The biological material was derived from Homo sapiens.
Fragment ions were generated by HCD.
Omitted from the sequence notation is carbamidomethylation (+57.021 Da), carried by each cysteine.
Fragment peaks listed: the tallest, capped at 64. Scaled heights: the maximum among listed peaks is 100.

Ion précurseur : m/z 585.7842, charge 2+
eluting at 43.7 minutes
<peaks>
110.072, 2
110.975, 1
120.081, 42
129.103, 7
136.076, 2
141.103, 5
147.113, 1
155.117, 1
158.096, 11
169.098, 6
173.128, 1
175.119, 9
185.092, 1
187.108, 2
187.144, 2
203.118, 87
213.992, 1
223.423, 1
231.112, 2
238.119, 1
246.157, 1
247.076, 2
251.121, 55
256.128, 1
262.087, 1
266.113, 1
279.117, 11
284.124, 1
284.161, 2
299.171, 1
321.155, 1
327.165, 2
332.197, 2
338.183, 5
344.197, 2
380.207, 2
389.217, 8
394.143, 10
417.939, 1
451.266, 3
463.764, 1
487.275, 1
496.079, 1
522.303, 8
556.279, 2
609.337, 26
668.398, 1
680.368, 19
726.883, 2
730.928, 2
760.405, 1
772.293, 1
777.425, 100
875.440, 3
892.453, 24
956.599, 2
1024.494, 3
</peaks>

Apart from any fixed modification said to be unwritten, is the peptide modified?
Negative.

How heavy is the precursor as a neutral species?
Evaluating 2 × (m/z − 1.00728) gives 1169.554 Da.

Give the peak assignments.
175.119: y1+ | 338.183: y2+ | 451.266: y3+ | 522.303: y4+ | 609.337: y5+ | 680.368: y6+ | 777.425: y7+ | 389.217: y7++ | 892.453: y8+ | 279.117: b2+ | 394.143: b3+ | 321.155: y2-NH3+ | 760.405: y7-NH3+ | 380.207: y7-H2O++ | 251.121: a2+ | 141.103: internal-PA-CO | 169.098: internal-PA | 238.119: internal-PAS-H2O | 247.076: internal-MD | 256.128: internal-PAS | 284.124: internal-DPA | 327.165: internal-PASA | 120.081: F immonium | 136.076: Y immonium

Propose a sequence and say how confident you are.
FMDPASALYR
Match probability: 99%
Lower-ranked matches: none close

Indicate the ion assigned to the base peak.
Identity of m/z 777.425: y7+ - the last 7 residues (PASALYR), charge 1+.